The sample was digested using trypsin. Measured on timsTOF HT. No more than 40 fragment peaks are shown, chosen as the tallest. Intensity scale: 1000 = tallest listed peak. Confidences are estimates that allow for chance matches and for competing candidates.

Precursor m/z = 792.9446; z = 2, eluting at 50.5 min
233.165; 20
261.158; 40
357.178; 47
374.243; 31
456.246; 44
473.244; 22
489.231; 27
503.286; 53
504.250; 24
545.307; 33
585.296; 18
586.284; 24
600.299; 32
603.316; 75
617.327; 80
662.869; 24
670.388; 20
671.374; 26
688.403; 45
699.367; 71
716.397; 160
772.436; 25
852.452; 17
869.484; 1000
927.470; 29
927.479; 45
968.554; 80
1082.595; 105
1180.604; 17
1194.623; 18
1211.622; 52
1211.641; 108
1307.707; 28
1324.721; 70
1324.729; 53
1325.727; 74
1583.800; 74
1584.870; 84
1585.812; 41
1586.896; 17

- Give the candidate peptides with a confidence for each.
  FIIENVPNIEQIR
Est. probability: 0.99
Next best: none

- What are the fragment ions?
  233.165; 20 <a2>
261.158; 40 <b2>
357.178; 47 <IEN internal>
374.243; 31 <b3>
456.246; 44 <IENV internal>
473.244; 22 <?>
489.231; 27 <?>
503.286; 53 <b4>
504.250; 24 <?>
545.307; 33 <y4>
585.296; 18 <?>
586.284; 24 <?>
600.299; 32 <b5-NH3>
603.316; 75 <?>
617.327; 80 <b5>
662.869; 24 <y11++>
670.388; 20 <?>
671.374; 26 <?>
688.403; 45 <a6>
699.367; 71 <b6-NH3>
716.397; 160 <b6>
772.436; 25 <y6>
852.452; 17 <y7-NH3>
869.484; 1000 <y7>
927.470; 29 <?>
927.479; 45 <b8>
968.554; 80 <y8>
1082.595; 105 <y9>
1180.604; 17 <?>
1194.623; 18 <y10-NH3>
1211.622; 52 <?>
1211.641; 108 <y10>
1307.707; 28 <y11-NH3>
1324.721; 70 <y11>
1324.729; 53 <?>
1325.727; 74 <y11 13C>
1583.800; 74 <?>
1584.870; 84 <precursor>
1585.812; 41 <?>
1586.896; 17 <?>

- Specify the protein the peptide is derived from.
  Glutamate-1-semialdehyde 2,1-aminomutase (hemL, A0A3M7TFZ2), residues 100 to 112.

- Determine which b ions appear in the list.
  b2, b3, b4, b5, b6 and b8.